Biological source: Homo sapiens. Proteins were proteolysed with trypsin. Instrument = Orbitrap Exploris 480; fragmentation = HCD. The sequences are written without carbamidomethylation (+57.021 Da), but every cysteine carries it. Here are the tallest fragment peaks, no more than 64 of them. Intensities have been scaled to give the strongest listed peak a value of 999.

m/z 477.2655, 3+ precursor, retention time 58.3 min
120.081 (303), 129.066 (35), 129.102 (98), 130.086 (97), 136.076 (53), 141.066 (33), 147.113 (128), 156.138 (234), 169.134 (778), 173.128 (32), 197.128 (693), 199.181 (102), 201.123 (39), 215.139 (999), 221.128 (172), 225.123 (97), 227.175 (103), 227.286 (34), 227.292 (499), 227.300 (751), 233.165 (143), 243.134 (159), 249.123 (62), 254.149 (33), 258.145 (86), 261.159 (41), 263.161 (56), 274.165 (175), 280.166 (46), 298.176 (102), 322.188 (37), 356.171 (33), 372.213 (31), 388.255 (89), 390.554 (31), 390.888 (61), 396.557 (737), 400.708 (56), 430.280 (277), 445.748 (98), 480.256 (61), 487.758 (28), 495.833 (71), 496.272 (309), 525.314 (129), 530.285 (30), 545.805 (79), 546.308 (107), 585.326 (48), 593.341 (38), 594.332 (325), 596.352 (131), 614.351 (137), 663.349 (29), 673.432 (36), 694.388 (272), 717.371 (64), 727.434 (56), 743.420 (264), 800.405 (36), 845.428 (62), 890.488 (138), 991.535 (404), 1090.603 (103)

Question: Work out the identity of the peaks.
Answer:
147.113  y(1) +K
388.255  y(3) +LQ
525.314  y(4) +H
263.161  y(4)²⁺
596.352  y(5) +A
743.420  y(6) +F
372.213  y(6)²⁺
890.488  y(7) +F
445.748  y(7)²⁺
991.535  y(8) +T
496.272  y(8)²⁺
1090.603  y(9) +V
545.805  y(9)²⁺
594.332  y(10)²⁺ +P
396.557  y(10)³⁺
243.134  b(2) +EL
129.102  y(1)-H2O
130.086  y(1)-NH3
258.145  y(2)-NH3
487.758  y(8)-NH3²⁺
585.326  y(10)-H2O²⁺
225.123  b(2)-H2O
215.139  a(2)
280.166  int. PVT-H2O
298.176  int. PVT
322.188  int. AHL
356.171  int. FAH
663.349  int. PVTFFA
120.081  immonium F
546.308  y(9)²⁺ isotope

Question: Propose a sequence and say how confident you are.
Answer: ELPVTFFAHLQK
Est. probability: 99%